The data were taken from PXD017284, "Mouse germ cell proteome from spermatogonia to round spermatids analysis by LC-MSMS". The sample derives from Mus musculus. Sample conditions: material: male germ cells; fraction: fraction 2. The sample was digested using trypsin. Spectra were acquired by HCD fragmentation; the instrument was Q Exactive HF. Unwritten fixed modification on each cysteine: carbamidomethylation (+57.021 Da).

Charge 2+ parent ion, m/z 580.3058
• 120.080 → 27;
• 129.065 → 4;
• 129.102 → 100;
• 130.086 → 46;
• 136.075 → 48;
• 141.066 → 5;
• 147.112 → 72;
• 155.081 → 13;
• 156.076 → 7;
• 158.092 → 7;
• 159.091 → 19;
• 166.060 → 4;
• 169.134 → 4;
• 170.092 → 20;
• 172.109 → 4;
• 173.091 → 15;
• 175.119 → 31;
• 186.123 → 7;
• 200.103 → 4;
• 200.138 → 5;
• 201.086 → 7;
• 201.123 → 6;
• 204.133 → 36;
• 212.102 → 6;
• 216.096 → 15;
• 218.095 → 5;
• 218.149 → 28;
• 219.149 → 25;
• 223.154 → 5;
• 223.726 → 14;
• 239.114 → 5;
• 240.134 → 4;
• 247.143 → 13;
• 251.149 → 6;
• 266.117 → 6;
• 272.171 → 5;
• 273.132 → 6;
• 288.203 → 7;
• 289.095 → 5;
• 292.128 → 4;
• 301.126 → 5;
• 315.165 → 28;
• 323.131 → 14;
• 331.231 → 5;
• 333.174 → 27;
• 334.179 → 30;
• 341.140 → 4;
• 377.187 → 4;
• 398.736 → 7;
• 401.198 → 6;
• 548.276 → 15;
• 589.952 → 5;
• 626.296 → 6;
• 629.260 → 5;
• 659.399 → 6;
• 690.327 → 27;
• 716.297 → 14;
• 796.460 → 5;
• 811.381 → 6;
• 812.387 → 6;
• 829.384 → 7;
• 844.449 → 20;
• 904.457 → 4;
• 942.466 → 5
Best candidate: AEYHQSILAK [99%]
Monoisotopic mass: 1158.6033 Da; Mass error: -5.4 ppm; From protein: Programmed cell death 6-interacting protein (Pdcd6ip, Q9WU78); Neutral mass: 1158.597 Da; Specificity: one end was not made by the enzyme; Residues whose order the peaks leave open: A1-E2
Peak identities:
• 120.080 → 27 (none);
• 129.065 → 4 (none);
• 129.102 → 100 (y1-H2O);
• 130.086 → 46 (y1-NH3);
• 136.075 → 48 (imm. Y);
• 141.066 → 5 (none);
• 147.112 → 72 (y1);
• 155.081 → 13 (none);
• 156.076 → 7 (none);
• 158.092 → 7 (none);
• 159.091 → 19 (none);
• 166.060 → 4 (none);
• 169.134 → 4 (none);
• 170.092 → 20 (none);
• 172.109 → 4 (none);
• 173.091 → 15 (a2);
• 175.119 → 31 (none);
• 186.123 → 7 (none);
• 200.103 → 4 (none);
• 200.138 → 5 (y2-H2O);
• 201.086 → 7 (b2);
• 201.123 → 6 (y2-NH3);
• 204.133 → 36 (none);
• 212.102 → 6 (none);
• 216.096 → 15 (none);
• 218.095 → 5 (none);
• 218.149 → 28 (y2);
• 219.149 → 25 (none);
• 223.154 → 5 (none);
• 223.726 → 14 (none);
• 239.114 → 5 (none);
• 240.134 → 4 (none);
• 247.143 → 13 (none);
• 251.149 → 6 (none);
• 266.117 → 6 (none);
• 272.171 → 5 (none);
• 273.132 → 6 (none);
• 288.203 → 7 (none);
• 289.095 → 5 (none);
• 292.128 → 4 (none);
• 301.126 → 5 (none);
• 315.165 → 28 (none);
• 323.131 → 14 (none);
• 331.231 → 5 (y3);
• 333.174 → 27 (none);
• 334.179 → 30 (none);
• 341.140 → 4 (none);
• 377.187 → 4 (none);
• 398.736 → 7 (y7 2+);
• 401.198 → 6 (none);
• 548.276 → 15 (none);
• 589.952 → 5 (none);
• 626.296 → 6 (none);
• 629.260 → 5 (b5);
• 659.399 → 6 (y6);
• 690.327 → 27 (none);
• 716.297 → 14 (b6);
• 796.460 → 5 (y7);
• 811.381 → 6 (b7-H2O);
• 812.387 → 6 (b7-H2O M+1);
• 829.384 → 7 (b7);
• 844.449 → 20 (none);
• 904.457 → 4 (none);
• 942.466 → 5 (b8)